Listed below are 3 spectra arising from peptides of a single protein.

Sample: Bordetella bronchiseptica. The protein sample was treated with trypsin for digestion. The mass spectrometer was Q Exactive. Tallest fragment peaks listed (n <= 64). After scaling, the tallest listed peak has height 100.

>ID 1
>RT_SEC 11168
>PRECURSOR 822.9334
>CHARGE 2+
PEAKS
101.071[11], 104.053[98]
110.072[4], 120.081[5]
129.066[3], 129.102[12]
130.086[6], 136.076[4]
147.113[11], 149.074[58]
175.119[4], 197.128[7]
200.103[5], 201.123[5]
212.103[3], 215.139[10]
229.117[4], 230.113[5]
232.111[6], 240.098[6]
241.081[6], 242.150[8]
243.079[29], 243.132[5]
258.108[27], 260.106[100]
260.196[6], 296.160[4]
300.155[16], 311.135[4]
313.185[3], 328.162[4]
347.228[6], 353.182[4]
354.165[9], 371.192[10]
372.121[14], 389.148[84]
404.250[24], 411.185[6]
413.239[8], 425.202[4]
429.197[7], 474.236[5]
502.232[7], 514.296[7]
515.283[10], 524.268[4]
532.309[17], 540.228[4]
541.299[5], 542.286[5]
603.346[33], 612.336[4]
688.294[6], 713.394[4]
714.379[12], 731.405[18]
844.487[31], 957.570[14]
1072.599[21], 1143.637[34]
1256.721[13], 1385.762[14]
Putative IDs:
* MQEIADILQAQGSLK | high
Annotation:
ion	m/z
immonium Q	101.071
immonium M	104.053
y1-H2O	129.102
y1-NH3	130.086
y1	147.113
internal QA	200.103
internal SL	201.123
internal EI-CO	215.139
internal DI	229.117
internal QE-CO	230.113
a2	232.111
internal QE-H2O	240.098
internal LQ	242.150
b2-NH3	243.079
internal EI	243.132
internal QE	258.108
b2	260.106
y2	260.196
internal IAD	300.155
internal LQA	313.185
internal QAQ	328.162
y3	347.228
internal QEI-H2O	353.182
internal QEI	371.192
b3-NH3	372.121
b3	389.148
y4	404.250
internal IADI	413.239
internal EIAD	429.197
a4	474.236
b4	502.232
y5-H2O	514.296
y5-NH3	515.283
y5	532.309
y6	603.346
b6	688.294
y7-H2O	713.394
y7-NH3	714.379
y7	731.405
y8	844.487
y9	957.570
y10	1072.599
y11	1143.637
y12	1256.721
y13	1385.762

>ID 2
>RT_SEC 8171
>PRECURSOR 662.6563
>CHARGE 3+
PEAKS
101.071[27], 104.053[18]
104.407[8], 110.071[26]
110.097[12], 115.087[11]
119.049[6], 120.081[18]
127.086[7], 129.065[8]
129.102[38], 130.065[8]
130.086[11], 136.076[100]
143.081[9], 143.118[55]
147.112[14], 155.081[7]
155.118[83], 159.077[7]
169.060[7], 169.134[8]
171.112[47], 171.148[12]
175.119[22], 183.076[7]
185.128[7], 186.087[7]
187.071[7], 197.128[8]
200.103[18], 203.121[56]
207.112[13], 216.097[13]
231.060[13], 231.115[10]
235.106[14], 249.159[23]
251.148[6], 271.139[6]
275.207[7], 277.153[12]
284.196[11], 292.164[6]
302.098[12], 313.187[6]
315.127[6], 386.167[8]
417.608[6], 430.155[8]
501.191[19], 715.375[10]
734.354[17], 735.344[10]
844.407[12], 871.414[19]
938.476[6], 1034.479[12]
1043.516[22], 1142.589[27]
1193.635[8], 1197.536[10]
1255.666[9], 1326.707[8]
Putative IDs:
* VMDDAQAIVAQEGGYYKK | high
Annotation:
ion	m/z
immonium Q	101.071
immonium M	104.053
y1-H2O	129.102
y1-NH3	130.086
immonium Y	136.076
y1	147.112
a2	203.121
b2	231.115
internal AQA	271.139
y2	275.207
internal AIV	284.196
internal DDA	302.098
internal QAI	313.187
internal DAQ	315.127
internal DAQA	386.167
internal DDAQ	430.155
y6	715.375
y7	844.407
y9	1043.516
y10	1142.589
y11	1255.666
y12	1326.707

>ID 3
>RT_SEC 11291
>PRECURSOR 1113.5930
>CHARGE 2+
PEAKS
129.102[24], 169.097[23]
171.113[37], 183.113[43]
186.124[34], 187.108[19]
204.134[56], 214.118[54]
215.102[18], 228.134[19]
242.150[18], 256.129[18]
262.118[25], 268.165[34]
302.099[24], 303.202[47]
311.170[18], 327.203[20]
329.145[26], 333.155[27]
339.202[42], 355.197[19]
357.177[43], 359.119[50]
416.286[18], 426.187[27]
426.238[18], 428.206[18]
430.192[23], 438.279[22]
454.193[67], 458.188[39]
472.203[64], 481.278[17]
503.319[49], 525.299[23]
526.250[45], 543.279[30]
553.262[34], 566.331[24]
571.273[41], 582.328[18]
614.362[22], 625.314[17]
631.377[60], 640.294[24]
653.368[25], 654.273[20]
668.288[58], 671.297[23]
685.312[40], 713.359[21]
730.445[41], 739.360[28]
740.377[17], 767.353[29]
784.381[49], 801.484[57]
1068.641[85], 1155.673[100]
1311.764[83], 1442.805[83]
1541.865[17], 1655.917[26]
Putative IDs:
* LGADDVNVMGVSPAVAVQSLVGK | high
Annotation:
ion	m/z
y1-H2O	129.102
internal PA	169.097
b2	171.113
y2-H2O	186.124
y2-NH3	187.108
y2	204.134
internal VN	214.118
internal DV	215.102
internal VQ	228.134
b3	242.150
internal SPA	256.129
internal PAV	268.165
internal ADD	302.099
y3	303.202
internal DVN	329.145
internal PAVA	339.202
internal VSPA	355.197
b4	357.177
internal GADD	359.119
y4	416.286
b5-H2O	454.193
b5	472.203
y5	503.319
a6	543.279
b6-H2O	553.262
internal PAVAVQ	566.331
b6	571.273
y6	631.377
b7-NH3	668.288
b7	685.312
y7	730.445
b8-NH3	767.353
b8	784.381
y8	801.484
y11	1068.641
y12	1155.673
y14	1311.764
y15	1442.805
y16	1541.865
y17	1655.917

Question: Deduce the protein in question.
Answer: NMT1/THI5-like protein (L490_2849, A0ABR4RBE6).

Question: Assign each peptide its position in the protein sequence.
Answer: VMDDAQAIVAQEGGYYKK (34-51), LGADDVNVMGVSPAVAVQSLVGK (151-173), MQEIADILQAQGSLK (295-309).

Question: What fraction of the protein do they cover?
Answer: 56 of 332 amino acid residues (17%).